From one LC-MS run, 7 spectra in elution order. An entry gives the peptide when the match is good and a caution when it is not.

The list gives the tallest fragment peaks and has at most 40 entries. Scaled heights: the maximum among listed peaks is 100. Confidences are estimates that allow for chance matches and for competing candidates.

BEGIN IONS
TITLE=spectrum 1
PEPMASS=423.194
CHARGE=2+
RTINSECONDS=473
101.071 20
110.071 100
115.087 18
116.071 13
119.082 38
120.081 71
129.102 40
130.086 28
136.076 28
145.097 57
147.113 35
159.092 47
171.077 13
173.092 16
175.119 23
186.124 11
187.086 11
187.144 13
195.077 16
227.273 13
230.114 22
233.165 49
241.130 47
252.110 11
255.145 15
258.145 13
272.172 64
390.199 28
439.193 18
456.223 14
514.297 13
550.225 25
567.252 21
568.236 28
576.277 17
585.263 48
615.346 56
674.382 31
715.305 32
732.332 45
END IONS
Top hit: ES[Dehydrated]AWNEK
Reliability: 0.35
Next best: E[Dehydrated]SAWNEK (0.30)
Precursor neutral mass: 844.373 Da
What each peak is (top candidate):
147.113  y1
390.199  y3
576.277  y4
129.102  y1-H2O
130.086  y1-NH3
258.145  y2-H2O
171.077  a2
159.092  Imm-W

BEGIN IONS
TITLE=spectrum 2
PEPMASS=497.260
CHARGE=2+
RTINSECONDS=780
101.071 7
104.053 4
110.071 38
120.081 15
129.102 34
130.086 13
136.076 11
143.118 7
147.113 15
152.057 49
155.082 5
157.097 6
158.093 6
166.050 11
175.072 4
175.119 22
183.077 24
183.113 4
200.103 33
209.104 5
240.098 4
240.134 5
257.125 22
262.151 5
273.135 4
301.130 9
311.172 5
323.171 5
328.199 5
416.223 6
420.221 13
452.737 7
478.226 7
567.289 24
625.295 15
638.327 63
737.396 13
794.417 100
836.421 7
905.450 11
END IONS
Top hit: AQGVAFSSAR
Reliability: 0.99
Precursor neutral mass: 992.505 Da
Peptide ends: one end was not made by the enzyme
Order not fixed by the main ion series: A1-Q2, S7-A9
What each peak is:
175.119  y1
420.221  y4
567.289  y5
638.327  y6
737.396  y7
794.417  y8
200.103  b2
257.125  b3
158.093  y1-NH3
905.450  y9-NH3
452.737  y9-H2O++
183.077  b2-NH3
240.098  b3-NH3
129.102  internal GV-CO
157.097  internal GV
175.072  internal SS
101.071  Imm-Q
120.081  Imm-F

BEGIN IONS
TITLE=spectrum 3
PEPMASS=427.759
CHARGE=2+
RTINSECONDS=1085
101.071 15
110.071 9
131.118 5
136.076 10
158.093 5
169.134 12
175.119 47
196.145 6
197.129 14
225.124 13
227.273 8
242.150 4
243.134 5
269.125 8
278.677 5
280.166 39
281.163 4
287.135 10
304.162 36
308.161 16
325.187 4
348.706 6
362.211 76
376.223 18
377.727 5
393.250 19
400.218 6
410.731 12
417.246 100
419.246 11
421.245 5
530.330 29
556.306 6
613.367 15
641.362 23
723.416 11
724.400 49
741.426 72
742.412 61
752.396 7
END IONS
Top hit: LQT[Dehydrated]IIER
Reliability: 0.90
Precursor neutral mass: 853.503 Da
Order not fixed by the main ion series: none
What each peak is:
175.119  y1
304.162  y2
417.246  y3
530.330  y4
613.367  y5
741.426  y6
242.150  b2
325.187  b3
158.093  y1-NH3
287.135  y2-NH3
400.218  y3-NH3
723.416  y6-H2O
724.400  y6-NH3
362.211  y6-H2O++
225.124  b2-NH3
308.161  b3-NH3
421.245  b4-NH3
419.246  prec-NH3++
169.134  internal T[Dehydrated]I-CO
197.129  internal T[Dehydrated]I
243.134  internal IE
101.071  Imm-Q

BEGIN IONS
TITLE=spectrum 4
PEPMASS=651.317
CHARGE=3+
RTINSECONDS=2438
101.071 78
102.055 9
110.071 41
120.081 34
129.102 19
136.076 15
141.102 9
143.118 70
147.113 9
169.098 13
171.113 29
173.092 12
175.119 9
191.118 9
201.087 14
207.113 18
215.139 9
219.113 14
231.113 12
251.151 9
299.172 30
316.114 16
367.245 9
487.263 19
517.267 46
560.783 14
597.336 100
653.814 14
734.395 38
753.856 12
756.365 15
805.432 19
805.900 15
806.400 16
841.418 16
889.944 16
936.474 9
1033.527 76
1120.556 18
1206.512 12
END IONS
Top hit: GLQFAEDASPMAHPIRPD
Reliability: 0.99
Precursor neutral mass: 1950.929 Da
Peptide ends: one end was not made by the enzyme
Order not fixed by the main ion series: G1-L2, A5-E6, D7-A8, P14-D18
What each peak is:
597.336  y5
734.395  y6
805.432  y7
936.474  y8
1033.527  y9
1120.556  y10
560.783  y10++
653.814  y12++
753.856  y14++
171.113  b2
299.172  b3
143.118  a2
173.092  internal AE-CO
191.118  internal FA-CO
201.087  internal AE
219.113  internal FA
316.114  internal AED
367.245  internal PIR
101.071  Imm-Q
102.055  Imm-E
110.071  Imm-H
120.081  Imm-F

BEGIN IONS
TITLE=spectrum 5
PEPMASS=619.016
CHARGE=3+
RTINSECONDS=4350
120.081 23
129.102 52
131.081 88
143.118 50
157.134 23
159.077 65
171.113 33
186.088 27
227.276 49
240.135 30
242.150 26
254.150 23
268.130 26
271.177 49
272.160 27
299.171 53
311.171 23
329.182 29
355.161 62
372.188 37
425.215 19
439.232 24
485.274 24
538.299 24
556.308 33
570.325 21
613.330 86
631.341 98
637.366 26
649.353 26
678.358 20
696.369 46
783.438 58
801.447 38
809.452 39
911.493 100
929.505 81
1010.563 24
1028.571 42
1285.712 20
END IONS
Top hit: SAIGAGLGSLVGAGIGALS[Dehydrated]SSK
Reliability: 0.15
Next best: SAIGAGLGSLVGAGIGALSS[Dehydrated]SK (0.10); SAIGAGLGSLVGAGIGALSSS[Dehydrated]K (0.10)
Precursor neutral mass: 1854.026 Da
What each peak is (top candidate):
631.341  y7
801.447  y9
929.505  y11
1028.571  y12
1285.712  y15
159.077  b2
272.160  b3
329.182  b4
570.325  b7
129.102  y1-H2O
372.188  y4-H2O
485.274  y5-H2O
556.308  y6-H2O
783.438  y9-H2O
911.493  y11-H2O
1010.563  y12-H2O
254.150  b3-H2O
311.171  b4-H2O
439.232  b6-H2O
696.369  b9-H2O
809.452  b10-H2O
131.081  a2
143.118  internal IG-CO
171.113  internal IG
186.088  internal GAG
242.150  internal AIG
299.171  internal IGAG

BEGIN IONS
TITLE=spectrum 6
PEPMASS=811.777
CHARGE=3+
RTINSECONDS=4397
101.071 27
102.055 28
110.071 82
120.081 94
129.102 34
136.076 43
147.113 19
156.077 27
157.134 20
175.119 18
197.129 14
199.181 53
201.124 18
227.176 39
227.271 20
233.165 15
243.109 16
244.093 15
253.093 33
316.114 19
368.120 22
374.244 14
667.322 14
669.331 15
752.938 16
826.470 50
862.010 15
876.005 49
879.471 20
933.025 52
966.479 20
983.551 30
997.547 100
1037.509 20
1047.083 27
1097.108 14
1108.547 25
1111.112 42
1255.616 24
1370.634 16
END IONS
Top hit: ILFLNNAINHGIFSPLGIQQSH
Reliability: 0.80
Precursor neutral mass: 2432.309 Da
What each peak is:
156.077  y1
243.109  y2
669.331  y6
879.471  y8
227.176  b2
374.244  b3
199.181  a2
101.071  Imm-Q
110.071  Imm-H
120.081  Imm-F

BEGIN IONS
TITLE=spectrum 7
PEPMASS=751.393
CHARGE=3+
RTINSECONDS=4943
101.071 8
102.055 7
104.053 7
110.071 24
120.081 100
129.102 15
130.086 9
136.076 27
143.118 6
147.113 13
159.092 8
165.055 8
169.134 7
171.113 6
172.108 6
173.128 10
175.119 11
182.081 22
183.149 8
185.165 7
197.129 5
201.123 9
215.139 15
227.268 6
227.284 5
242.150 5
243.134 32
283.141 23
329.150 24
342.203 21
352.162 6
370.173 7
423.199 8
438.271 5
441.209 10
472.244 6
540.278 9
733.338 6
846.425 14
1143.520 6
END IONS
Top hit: IEVIFDEPVAAVTPGQSAVFY
Reliability: 0.90
Precursor neutral mass: 2251.157 Da
Peptide ends: one end was not made by the enzyme
Order not fixed by the main ion series: I1-E2, I4-E7, P8-V19
What each peak is:
182.081  y1
329.150  y2
243.134  b2
342.203  b3
846.425  b7
215.139  a2
143.118  internal VA-CO
169.134  internal PV-CO
171.113  internal VA
173.128  internal VT-CO
197.129  internal PV
201.123  internal VT
242.150  internal VAA
283.141  internal PGQ
370.173  internal PGQS
438.271  internal PVAAV
441.209  internal PGQSA
540.278  internal PGQSAV
101.071  Imm-Q
102.055  Imm-E
120.081  Imm-F
136.076  Imm-Y

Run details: The enzyme used for digestion was trypsin. Spectra were acquired by HCD fragmentation.